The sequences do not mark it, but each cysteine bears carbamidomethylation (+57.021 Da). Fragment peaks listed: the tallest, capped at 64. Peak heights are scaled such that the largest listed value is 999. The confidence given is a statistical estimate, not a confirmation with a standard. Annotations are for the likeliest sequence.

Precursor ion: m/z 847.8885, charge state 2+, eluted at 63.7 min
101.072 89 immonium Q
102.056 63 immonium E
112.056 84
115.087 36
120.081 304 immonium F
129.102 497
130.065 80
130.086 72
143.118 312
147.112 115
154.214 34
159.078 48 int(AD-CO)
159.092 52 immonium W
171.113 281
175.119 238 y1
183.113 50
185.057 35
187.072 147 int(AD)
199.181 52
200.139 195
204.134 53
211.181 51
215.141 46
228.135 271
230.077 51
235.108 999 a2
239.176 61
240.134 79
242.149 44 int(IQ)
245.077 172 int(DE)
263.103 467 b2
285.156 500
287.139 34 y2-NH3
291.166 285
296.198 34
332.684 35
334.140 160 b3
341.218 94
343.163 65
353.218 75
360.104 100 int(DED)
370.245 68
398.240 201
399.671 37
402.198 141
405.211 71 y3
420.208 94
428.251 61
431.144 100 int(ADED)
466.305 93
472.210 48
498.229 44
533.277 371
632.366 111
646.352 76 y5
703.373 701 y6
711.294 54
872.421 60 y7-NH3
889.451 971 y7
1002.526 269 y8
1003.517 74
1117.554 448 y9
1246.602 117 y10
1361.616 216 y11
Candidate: DFADEDIWGIQTER (99%)
Mods: none | Chemical formula: C74H107N19O27 | Calculated mass: 1693.7584 Da | Precursor error: +2.4 ppm | Share of listed intensity explained: 55% | Bond coverage: 10 of 13 | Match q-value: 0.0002 | Source protein: Flagellar filament outer layer protein (flaA, S6A3W7) | Location: 293-306
Likely co-fragmented peptide: GLNLILGDGIKEINDDNIVLESGK [z=3] - y1 147.11, b2 171.11, y2 204.13, b3 285.16, y3 291.17, b4 398.24, y4 420.21

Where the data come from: Experimental condition: organism: Treponema pedis; material: cell pellet. Enzyme used for proteolysis: trypsin. The data come from Q Exactive.